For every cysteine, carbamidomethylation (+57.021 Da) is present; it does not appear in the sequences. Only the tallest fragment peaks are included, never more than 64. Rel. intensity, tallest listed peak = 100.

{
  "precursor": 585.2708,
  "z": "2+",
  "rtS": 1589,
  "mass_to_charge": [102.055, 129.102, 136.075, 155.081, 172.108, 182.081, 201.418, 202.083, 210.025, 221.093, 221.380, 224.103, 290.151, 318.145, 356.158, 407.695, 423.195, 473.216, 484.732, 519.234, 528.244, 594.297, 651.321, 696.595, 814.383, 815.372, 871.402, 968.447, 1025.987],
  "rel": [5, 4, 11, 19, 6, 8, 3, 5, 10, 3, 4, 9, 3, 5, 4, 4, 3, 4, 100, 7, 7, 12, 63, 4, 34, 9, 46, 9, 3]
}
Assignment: GGSPGYGGGR[Dimethyl]GGY
How sure: 0.85
Alternatives: none of these (0.15)
Molecular formula: C50H72N16O17
Calculated mass: 1168.5261 Da
Backbone bonds with an ion: 7 of 12
Protein: Heterogeneous nuclear ribonucleoproteins A2/B1 (HNRNPA2B1, P22626)
Taxon: Homo sapiens
Precursor neutral mass: 1168.527 Da
Peaks accounted for: immonium Y 136.075, PG internal 155.081, y1 182.081, b3 202.083, y2-H2O 221.093, PGY internal 318.145, b5 356.158, y8(2+) 407.695, y10(2+) 484.732, y11(2+) 528.244, y6 594.297, y7 651.321, y8 814.383, y9 871.402, y10 968.447

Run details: Taxon: Homo sapiens. Experimental condition: material: prefrontal cortex, sarkosyl-insoluble filament extract; clinical group: FTLD-TDP type C; extract: sarkosyl-insoluble, chymotrypsin digest; fraction: 5. Digestion of the proteins employed chymotrypsin. Tandem mass spectra were obtained on Q Exactive Plus by means of HCD fragmentation.